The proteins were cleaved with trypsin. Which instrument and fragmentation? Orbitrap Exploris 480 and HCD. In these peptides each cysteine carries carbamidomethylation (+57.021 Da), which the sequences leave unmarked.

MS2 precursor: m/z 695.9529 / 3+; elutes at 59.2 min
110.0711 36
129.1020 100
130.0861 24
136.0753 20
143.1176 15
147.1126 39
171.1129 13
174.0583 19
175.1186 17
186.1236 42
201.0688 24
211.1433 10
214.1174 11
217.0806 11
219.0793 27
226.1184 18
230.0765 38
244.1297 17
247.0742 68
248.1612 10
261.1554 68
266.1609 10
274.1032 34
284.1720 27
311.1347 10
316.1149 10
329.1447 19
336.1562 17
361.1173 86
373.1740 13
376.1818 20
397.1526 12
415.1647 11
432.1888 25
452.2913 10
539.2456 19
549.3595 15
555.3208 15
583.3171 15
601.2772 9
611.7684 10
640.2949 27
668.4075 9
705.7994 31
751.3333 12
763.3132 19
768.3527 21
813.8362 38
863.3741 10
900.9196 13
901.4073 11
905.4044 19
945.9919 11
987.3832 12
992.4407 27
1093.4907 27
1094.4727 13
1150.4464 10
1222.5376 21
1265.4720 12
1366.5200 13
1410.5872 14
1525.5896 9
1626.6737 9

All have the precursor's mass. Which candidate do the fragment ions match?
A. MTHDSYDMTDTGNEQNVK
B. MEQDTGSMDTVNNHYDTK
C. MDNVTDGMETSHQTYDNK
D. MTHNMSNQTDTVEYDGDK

Choice C, MDNVTDGMETSHQTYDNK. Number of matched b and y ions: 1 for A, 2 for B, 19 for C and 1 for D.

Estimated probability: 99%
Identified fragments: 110.0711 imm H, 129.1020 y1-18, 130.0861 y1-17, 136.0753 imm Y, 147.1126 y1, 186.1236 internal NV-28, 214.1174 internal NV, 217.0806 internal TD, 219.0793 a2, 230.0765 internal DN, 244.1297 y2-17, 247.0742 b2, 261.1554 y2, 274.1032 internal TDG, 329.1447 internal DNV, 361.1173 b3, 373.1740 internal VTDG, 376.1818 y3, 539.2456 y4, 611.7684 y10^2+, 640.2949 y5, 705.7994 y12^2+, 763.3132 y13^2+, 768.3527 y6, 813.8362 y14^2+, 863.3741 y15^2+, 905.4044 y7, 992.4407 y8, 1093.4907 y9, 1222.5376 y10, 1410.5872 y12, 1626.6737 y14